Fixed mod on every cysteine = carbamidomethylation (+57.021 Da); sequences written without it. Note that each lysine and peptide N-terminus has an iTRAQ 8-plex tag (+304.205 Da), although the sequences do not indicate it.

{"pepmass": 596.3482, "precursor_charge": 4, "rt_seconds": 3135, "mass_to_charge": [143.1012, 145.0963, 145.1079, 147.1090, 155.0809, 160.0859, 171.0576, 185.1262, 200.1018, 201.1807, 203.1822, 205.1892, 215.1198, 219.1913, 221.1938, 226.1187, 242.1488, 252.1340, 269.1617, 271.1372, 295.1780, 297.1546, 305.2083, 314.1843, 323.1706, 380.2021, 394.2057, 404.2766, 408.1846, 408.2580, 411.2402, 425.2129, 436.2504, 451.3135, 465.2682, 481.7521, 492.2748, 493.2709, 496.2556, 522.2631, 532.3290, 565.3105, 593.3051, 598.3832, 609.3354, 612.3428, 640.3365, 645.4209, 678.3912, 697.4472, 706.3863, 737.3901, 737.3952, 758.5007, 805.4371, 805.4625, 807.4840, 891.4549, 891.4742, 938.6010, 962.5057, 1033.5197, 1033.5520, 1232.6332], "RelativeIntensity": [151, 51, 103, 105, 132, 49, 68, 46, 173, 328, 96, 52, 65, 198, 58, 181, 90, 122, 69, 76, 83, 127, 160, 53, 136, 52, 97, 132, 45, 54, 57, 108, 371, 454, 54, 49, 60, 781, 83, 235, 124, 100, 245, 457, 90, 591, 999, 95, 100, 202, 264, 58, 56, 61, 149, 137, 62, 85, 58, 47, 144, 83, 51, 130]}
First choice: MGFPPGAAQALVLQVFK
ID confidence: 99%
PTMs: only the fixed ones; Molecular formula: C98[13C]14H180N26[15N]2O26S; Monoisotopic mass: 2381.3755 Da; Precursor error: -4.9 ppm; Organism: Mus musculus; Neutral mass: 2381.364 Da; Stretches of unproven order: P5-G6, Q9-A10, L11-V12, L13-Q14
Matched peaks: 155.0809 int(PG); 185.1262 int(AL); 200.1018 int(AQ); 226.1187 int(PGA); 242.1488 int(LQ); 252.1340 int(PPG); 271.1372 int(AAQ); 297.1546 int(PGAA); 305.2083 whole tag; 323.1706 int(PPGA); 394.2057 int(PPGAA); 408.2580 a1; 425.2129 int(PGAAQ); 436.2504 b1; 451.3135 y1; 465.2682 a2; 493.2709 b2; 522.2631 int(PPGAAQ); 598.3832 y2; 612.3428 a3; 640.3365 b3; 697.4472 y3; 737.3952 b4; 891.4742 b6; 938.6010 y5; 962.5057 b7; 1033.5520 b8; 1232.6332 b10

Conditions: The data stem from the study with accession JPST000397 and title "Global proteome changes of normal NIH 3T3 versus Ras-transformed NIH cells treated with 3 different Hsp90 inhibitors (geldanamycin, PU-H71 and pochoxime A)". The specimen is from Mus musculus. Conditions of this sample: material: cultured fibroblast cells; time: 24 h treatment; medium: DMEM with 10% fetal bovine serum; mixed in run: normal NIH-3T3 and Ras-transformed NIH-3T3 cells treated with vehicle (DMSO), geldanamycin, PU-H71 or pochoxime A. Proteins were cut into peptides with trypsin. Analysis was carried out on TripleTOF 5600.